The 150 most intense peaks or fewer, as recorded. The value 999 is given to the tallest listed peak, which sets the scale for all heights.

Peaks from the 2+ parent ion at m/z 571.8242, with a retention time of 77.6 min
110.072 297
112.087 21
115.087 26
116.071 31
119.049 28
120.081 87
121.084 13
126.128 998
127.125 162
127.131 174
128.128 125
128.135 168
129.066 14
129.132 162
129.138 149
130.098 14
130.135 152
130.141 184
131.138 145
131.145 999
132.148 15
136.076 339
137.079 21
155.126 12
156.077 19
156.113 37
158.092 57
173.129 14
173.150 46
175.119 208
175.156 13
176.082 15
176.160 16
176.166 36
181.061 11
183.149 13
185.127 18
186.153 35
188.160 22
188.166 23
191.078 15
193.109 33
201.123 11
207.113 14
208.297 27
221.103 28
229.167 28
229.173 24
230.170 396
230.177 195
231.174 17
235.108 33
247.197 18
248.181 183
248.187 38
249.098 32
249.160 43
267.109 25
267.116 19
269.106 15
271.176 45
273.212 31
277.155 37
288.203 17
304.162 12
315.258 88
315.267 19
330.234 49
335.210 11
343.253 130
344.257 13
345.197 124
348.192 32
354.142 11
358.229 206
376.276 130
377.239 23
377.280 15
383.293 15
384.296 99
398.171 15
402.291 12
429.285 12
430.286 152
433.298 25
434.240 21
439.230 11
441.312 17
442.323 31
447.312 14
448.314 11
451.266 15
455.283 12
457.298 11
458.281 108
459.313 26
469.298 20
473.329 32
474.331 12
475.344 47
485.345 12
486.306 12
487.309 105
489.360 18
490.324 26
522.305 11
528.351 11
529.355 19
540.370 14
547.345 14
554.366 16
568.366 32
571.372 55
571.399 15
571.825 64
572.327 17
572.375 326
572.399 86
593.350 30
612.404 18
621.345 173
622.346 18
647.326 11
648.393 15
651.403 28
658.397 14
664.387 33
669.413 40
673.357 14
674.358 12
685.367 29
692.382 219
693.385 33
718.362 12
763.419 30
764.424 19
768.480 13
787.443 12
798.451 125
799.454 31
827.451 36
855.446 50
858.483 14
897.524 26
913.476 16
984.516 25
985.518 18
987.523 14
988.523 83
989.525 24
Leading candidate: (tmt)-DIYAYLR 0.99
PTMs: a TMT 6/10/11-plex tag on the N-terminus; Chemical formula: C51[13C]4H84N11[15N]O14; Precursor mass error: +0.3 ppm; Share of listed intensity explained: 59%; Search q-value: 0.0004; Source protein: G2/mitotic-specific cyclin-B1 (CCNB1, P14635); Residues: 173-179; Taxon: Homo sapiens; Measured neutral mass: 1141.634 Da; Order not shown by the fragments: none
Ions assigned: 175.119 y1, 288.203 y2, 451.266 y3, 522.305 y4, 685.367 y5, 798.451 y6, 345.197 b1, 458.281 b2, 621.345 b3, 692.382 b4, 855.446 b5, 158.092 y1-NH3, 271.176 y2-NH3, 434.240 y3-NH3, 430.286 a2, 593.350 a3, 664.387 a4, 827.451 a5, 571.825 p²⁺, 348.192 internal-IYA, 398.171 internal-YAY, 112.087 R-NH3 immonium, 136.076 Y immonium, 230.170 cleaved tag, 126.128 reporter, 127.125 reporter, 127.131 reporter, 128.128 reporter, 128.135 reporter, 129.132 reporter, 129.138 reporter, 130.135 reporter, 130.141 reporter, 131.138 reporter, 131.145 reporter, 132.148 reporter isotope, 137.079 Y immonium isotope, 231.174 cleaved tag isotope, 572.327 p²⁺ isotope, 622.346 b3 isotope, 693.385 b4 isotope, 799.454 y6 isotope

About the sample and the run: Species: Homo sapiens. Conditions of this sample: run type: fraction series; material: cells; fraction: 4. The proteins were cleaved with trypsin. The instrument was Q Exactive HF, and the fragmentation method was HCD.